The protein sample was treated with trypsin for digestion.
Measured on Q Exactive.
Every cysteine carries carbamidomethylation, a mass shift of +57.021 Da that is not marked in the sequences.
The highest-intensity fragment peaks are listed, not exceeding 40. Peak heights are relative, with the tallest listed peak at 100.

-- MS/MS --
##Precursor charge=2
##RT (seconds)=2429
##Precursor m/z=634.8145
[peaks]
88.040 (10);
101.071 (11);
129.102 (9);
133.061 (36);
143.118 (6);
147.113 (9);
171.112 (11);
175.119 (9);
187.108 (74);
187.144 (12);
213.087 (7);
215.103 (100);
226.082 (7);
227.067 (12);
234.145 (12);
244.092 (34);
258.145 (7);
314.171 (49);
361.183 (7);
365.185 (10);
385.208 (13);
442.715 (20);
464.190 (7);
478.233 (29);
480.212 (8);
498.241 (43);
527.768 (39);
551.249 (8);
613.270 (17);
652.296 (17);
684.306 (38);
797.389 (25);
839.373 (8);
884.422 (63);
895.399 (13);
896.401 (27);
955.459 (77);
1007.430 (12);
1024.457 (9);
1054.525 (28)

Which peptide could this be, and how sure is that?
DVVASLADHGER
Estimated confidence: secure
Alternative assignments: n/a

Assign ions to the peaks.
88.040 a1
143.118 internal VA-CO
171.112 internal VA
175.119 y1
187.108 a2
215.103 b2
258.145 internal VAS
314.171 b3
361.183 y3
385.208 b4
442.715 y8²⁺
478.233 y9²⁺
498.241 y4
527.768 y10²⁺
613.270 y5
684.306 y6
797.389 y7
884.422 y8
955.459 y9
1054.525 y10
Likely also present: DQQGWTADMSK (2+), giving y1 147.113, y2 234.145, b2 244.092, y3 365.185, y4 480.212, y5 551.249, y6 652.296, y8 895.399